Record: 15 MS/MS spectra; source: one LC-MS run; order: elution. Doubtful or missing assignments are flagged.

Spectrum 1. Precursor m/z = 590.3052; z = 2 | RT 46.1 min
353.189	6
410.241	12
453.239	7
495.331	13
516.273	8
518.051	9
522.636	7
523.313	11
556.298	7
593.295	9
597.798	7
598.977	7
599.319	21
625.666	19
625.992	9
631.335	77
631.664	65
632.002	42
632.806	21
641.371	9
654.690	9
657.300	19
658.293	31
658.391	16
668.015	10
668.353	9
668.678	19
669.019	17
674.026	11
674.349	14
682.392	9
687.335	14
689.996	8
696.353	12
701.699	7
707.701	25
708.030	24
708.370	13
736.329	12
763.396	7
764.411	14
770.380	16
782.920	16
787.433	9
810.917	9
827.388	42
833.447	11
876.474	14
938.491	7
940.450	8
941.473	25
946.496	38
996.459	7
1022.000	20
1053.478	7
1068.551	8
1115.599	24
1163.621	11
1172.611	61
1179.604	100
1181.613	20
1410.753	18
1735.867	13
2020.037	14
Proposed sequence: (-17.03)-QKLGIYEAM(+15.99)K
Confidence: high
Close rivals: none close
Labelled peaks:
657.300,y5
770.380,y6
827.388,y7
410.241,b4
593.295,y5-CH4SO
763.396,y7-CH4SO
1179.604,parent

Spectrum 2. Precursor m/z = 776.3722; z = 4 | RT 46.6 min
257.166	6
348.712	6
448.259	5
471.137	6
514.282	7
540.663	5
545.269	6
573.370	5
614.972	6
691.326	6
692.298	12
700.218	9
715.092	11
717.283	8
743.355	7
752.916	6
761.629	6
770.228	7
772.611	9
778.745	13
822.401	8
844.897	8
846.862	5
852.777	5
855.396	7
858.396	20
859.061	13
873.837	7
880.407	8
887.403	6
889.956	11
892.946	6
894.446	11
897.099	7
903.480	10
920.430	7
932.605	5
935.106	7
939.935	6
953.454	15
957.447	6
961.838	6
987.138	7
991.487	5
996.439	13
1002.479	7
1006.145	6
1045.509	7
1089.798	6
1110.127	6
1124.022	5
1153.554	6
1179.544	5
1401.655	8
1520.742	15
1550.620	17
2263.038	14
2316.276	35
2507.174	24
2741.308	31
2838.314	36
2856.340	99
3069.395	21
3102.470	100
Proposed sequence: VFNGLSNM(+15.99)GSHTGKELDKGVQGLNHGM(+15.99)DK
Confidence: low
Close rivals: none close
Labelled peaks:
887.403,y8
892.946,y16++
2856.340,y27
844.897,b16++
1153.554,y11-H2O
2838.314,y27-H2O
957.447,b18-H2O++
3102.470,parent

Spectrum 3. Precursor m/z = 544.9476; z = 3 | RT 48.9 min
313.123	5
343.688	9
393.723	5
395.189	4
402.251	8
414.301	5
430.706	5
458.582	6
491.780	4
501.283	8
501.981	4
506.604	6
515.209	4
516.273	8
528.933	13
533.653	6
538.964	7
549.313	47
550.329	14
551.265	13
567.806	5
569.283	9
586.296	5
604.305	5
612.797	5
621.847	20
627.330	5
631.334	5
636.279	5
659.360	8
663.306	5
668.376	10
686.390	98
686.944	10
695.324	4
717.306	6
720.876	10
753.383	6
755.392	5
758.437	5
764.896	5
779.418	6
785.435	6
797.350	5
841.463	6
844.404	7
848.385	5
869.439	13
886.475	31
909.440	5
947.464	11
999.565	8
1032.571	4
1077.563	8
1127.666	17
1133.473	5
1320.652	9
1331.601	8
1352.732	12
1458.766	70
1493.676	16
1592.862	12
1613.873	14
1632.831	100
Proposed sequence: SSSEDKITVHFINR
Confidence: very high
Close rivals: none close
Labelled peaks:
402.251,y3
549.313,y4
343.688,y5++
785.435,y6
886.475,y7
999.565,y8
1127.666,y9
621.847,y10++
1458.766,y12
848.385,b8
947.464,b9
491.780,y8-NH3++
720.876,y12-H2O++
764.896,y13-NH3++
1632.831,parent

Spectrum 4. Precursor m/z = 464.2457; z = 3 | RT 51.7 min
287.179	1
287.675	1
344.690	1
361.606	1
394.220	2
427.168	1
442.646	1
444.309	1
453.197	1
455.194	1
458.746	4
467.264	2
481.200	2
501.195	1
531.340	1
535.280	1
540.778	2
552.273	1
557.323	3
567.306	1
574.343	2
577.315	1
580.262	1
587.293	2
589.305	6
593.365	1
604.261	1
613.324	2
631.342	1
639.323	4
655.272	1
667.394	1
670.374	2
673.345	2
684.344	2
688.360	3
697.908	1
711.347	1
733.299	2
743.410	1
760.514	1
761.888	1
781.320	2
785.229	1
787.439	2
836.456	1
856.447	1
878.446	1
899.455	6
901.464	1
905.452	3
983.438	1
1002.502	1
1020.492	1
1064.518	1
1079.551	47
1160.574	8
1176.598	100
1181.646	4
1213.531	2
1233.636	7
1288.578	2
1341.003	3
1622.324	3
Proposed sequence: LTPYEVDELRR
Confidence: very high
Close rivals: none close
Labelled peaks:
444.309,y3
287.179,y4++
688.360,y5
344.690,y5++
787.439,y6
394.220,y6++
458.746,y7++
1079.551,y8
1176.598,y9
639.323,y10++
670.374,y5-H2O
899.455,y7-NH3
604.261,internal PYEVD
733.299,internal PYEVDE

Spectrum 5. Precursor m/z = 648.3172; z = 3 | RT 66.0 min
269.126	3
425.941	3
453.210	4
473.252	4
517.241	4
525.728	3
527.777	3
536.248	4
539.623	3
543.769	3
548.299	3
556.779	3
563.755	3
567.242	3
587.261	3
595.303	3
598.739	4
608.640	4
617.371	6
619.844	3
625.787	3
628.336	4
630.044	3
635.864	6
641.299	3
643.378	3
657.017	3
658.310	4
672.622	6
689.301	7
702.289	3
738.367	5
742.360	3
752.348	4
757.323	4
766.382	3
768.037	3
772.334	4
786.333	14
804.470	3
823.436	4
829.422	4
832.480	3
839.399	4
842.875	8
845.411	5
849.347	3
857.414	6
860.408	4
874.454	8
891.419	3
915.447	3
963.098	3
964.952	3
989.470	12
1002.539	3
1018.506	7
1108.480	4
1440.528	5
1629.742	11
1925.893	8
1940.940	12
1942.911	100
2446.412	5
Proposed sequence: DSLHEKFPDAGEDELLK
Confidence: high
Close rivals: none close
Labelled peaks:
874.454,y8
989.470,y9
543.769,y10++
453.210,b4
857.414,b7
839.399,b7-H2O
829.422,a7

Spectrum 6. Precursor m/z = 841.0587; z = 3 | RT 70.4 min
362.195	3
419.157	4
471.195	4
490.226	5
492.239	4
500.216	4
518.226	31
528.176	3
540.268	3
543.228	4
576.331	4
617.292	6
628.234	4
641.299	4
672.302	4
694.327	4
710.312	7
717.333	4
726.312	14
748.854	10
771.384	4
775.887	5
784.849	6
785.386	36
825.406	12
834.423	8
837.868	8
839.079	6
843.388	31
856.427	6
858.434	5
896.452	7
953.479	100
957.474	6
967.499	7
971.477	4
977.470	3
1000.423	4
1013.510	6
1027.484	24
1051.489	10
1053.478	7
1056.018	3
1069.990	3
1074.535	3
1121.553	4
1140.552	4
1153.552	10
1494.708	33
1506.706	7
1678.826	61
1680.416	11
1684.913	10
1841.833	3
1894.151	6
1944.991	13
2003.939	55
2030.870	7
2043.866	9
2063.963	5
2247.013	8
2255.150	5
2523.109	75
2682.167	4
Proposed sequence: AAEM(+15.99)VPDLPSPPM(+15.99)EAPAPASNPSGR
Confidence: high
Close rivals: none close
Labelled peaks:
617.292,y6
785.386,y8
856.427,y9
953.479,y10
1153.552,y12
1494.708,y15
2003.939,y20
419.157,b4
518.226,b5
843.388,b8
1027.484,b10
500.216,b5-H2O

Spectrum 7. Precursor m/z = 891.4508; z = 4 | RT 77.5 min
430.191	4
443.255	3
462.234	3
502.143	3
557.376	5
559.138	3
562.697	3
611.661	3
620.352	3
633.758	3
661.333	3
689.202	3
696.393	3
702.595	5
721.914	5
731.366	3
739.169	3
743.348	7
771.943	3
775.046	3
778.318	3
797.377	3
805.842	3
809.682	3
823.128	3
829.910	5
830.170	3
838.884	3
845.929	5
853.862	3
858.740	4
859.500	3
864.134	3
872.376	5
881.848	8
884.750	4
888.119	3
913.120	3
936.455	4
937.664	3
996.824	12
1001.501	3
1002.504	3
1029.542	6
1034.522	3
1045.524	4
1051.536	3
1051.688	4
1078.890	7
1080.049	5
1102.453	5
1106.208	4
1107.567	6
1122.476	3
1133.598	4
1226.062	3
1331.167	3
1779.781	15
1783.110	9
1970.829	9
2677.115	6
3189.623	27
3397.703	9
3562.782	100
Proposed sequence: VFQSLPHENKPLTLSNYQTNKAKHDELTYF
Confidence: low
Close rivals: none close
Labelled peaks:
430.191,y3
936.455,y15++
996.824,y25+++
1034.522,y26+++
1106.208,y28+++
462.234,b4
1078.890,b28+++
3397.703,b29
3562.782,parent

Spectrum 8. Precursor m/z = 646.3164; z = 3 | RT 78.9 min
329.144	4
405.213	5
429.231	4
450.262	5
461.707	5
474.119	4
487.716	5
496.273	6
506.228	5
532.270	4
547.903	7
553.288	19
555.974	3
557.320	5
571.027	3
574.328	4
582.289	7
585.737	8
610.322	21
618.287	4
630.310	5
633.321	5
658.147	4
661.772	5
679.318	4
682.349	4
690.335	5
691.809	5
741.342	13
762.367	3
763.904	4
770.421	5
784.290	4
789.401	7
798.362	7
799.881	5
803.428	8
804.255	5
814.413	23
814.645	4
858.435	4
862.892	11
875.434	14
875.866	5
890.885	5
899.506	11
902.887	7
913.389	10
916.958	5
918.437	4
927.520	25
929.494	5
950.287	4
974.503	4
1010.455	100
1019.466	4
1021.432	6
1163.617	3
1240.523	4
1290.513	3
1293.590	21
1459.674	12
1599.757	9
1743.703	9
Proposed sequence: REPLNFGIPDGSTGFSSR
Confidence: high
Close rivals: none close
Labelled peaks:
741.342,y7
798.362,y8
913.389,y9
610.322,b5
814.413,b7

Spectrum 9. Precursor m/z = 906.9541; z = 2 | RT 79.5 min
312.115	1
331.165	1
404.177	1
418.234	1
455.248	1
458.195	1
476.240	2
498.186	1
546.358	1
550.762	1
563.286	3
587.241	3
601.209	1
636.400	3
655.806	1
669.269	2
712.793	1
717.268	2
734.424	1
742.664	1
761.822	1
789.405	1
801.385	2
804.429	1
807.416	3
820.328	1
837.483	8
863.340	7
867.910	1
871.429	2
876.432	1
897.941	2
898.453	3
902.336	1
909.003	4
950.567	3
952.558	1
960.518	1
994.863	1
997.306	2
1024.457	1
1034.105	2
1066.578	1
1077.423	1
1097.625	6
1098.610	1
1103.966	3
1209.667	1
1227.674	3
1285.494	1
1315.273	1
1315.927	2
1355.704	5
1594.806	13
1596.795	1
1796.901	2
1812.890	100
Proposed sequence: AEQEEEFISNTLFKK
Confidence: very high
Close rivals: none close
Labelled peaks:
636.400,y5
837.483,y7
950.567,y8
1097.625,y9
1355.704,y11
871.429,y14++
458.195,b4
587.241,b5
863.340,b7
1209.667,y10-NH3
1594.806,y13-H2O
312.115,b3-NH3
897.941,parent-H2O++
898.453,parent-NH3++
1812.890,parent

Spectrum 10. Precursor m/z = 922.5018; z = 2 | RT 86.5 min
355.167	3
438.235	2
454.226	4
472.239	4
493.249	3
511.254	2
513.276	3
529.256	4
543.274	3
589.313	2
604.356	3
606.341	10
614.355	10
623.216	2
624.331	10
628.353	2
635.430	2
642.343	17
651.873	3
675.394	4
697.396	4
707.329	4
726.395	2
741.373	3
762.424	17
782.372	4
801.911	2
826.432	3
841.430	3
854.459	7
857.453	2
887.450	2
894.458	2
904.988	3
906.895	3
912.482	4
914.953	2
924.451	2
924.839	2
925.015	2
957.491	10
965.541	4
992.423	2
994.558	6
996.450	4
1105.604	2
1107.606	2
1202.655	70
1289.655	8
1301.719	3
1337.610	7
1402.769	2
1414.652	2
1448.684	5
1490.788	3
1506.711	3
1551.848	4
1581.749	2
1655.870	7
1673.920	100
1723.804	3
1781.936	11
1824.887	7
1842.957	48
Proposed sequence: GIPSTSVPTLESAAAITTK
Confidence: high
Close rivals: none close
Labelled peaks:
604.356,y6
675.394,y7
762.424,y8
1105.604,y11
1202.655,y12
1301.719,y13
543.274,b6
642.343,b7
1655.870,y17-H2O
438.235,b5-H2O
624.331,b7-H2O
472.239,internal PSTSV

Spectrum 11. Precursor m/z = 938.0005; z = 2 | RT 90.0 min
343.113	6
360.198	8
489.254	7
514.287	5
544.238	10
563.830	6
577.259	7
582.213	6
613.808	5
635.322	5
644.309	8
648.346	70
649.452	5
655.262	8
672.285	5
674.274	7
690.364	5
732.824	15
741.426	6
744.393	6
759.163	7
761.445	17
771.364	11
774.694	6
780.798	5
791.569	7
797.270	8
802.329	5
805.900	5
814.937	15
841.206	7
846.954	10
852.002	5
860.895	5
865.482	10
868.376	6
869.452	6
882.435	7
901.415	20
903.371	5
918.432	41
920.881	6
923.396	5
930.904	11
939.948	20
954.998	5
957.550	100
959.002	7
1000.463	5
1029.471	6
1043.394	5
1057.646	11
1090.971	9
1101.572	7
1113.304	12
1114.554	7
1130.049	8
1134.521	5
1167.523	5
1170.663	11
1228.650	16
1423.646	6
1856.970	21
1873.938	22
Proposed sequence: FVQNSENVPVLPFTQR
Confidence: high
Close rivals: none close
Labelled peaks:
648.346,y5
957.550,y8
1170.663,y10
918.432,b8
1114.554,b10
802.329,b7-NH3
901.415,b8-NH3

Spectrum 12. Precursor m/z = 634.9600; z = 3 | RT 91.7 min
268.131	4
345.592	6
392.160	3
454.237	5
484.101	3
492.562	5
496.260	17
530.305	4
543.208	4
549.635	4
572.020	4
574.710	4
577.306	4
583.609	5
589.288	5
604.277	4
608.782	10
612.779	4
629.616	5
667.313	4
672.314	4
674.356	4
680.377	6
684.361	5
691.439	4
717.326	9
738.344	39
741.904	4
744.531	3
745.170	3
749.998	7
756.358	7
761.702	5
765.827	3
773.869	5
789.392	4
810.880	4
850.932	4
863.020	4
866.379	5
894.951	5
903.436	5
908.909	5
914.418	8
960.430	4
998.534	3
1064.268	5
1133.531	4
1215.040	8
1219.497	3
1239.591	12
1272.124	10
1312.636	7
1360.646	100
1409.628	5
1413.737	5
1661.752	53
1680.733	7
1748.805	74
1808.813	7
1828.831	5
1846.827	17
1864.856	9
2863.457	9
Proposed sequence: GPSWDPFRDWYPHSR
Confidence: high
Close rivals: none close
Labelled peaks:
496.260,y4
960.430,y7
1360.646,y10
738.344,y11++
1661.752,y12
1748.805,y13
672.314,y10-NH3++
866.379,y13-NH3++
1828.831,y14-NH3
914.418,y14-H2O++

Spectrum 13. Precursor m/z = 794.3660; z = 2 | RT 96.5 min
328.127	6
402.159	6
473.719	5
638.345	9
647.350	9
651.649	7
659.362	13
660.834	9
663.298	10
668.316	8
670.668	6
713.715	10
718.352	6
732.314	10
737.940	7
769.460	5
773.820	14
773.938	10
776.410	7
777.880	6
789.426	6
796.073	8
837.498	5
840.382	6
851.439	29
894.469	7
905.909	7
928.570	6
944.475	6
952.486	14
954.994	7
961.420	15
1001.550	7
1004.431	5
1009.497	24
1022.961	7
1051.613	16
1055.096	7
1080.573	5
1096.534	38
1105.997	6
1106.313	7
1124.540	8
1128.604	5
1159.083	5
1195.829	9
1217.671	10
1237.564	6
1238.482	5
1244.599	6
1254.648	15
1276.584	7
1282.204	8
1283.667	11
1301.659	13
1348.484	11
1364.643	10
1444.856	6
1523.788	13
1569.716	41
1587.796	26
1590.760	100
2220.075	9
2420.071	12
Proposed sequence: QDTFSGTGFFPLDR
Confidence: high
Close rivals: none close
Labelled peaks:
647.350,y5
851.439,y7
952.486,y8
1096.534,y10
776.410,y6-H2O

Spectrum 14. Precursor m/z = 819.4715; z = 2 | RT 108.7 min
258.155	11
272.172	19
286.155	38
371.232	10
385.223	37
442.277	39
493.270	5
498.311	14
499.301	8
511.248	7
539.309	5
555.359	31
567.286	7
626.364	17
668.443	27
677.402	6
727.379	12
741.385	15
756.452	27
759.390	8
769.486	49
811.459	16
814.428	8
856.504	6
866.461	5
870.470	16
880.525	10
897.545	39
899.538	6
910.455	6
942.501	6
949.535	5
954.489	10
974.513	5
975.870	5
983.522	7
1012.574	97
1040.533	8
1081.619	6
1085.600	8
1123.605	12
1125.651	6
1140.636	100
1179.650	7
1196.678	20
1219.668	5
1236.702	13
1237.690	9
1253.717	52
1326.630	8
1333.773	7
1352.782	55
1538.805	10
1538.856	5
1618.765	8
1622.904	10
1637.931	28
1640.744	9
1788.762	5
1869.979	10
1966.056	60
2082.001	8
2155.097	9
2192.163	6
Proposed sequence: VWVLQDQTLIAVPR
Confidence: very high
Close rivals: none close
Labelled peaks:
272.172,y2
442.277,y4
555.359,y5
668.443,y6
769.486,y7
897.545,y8
1012.574,y9
1140.636,y10
1253.717,y11
1352.782,y12
1538.856,y13
286.155,b2
385.223,b3
498.311,b4
626.364,b5
741.385,b6
1196.678,b10
880.525,y8-NH3
1123.605,y10-NH3
1236.702,y11-NH3
1179.650,b10-NH3
258.155,a2
1637.931,parent

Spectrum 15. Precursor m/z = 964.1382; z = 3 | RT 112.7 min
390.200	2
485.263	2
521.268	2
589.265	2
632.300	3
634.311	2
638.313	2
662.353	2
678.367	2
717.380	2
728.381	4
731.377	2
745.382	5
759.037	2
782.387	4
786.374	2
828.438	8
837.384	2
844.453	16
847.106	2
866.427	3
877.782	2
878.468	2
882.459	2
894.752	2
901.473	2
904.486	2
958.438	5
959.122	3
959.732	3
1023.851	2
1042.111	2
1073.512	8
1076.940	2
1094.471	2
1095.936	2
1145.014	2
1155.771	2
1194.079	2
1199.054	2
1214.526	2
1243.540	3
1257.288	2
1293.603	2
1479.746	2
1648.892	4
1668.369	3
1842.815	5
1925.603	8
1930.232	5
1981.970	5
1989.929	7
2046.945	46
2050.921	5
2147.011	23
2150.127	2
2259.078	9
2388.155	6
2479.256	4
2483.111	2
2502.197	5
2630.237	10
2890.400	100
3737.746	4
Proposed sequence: LFENQLVGPESIAHIGDVM(+15.99)FTGTADGR
Confidence: high
Close rivals: none close
Labelled peaks:
1989.929,y19
2046.945,y20
1073.512,y21++
2259.078,y22
1194.079,y23++
2630.237,y25
390.200,b3
632.300,b5
745.382,b6
844.453,b7
901.473,b8
2890.400,parent

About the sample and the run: Taxon: Homo sapiens. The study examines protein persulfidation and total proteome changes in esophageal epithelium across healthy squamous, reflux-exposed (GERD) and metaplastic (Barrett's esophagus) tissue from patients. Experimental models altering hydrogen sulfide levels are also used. The sample: material: esophageal biopsy. Peptides were produced with trypsin as the protease. Tandem mass spectra were obtained on timsTOF Pro 2.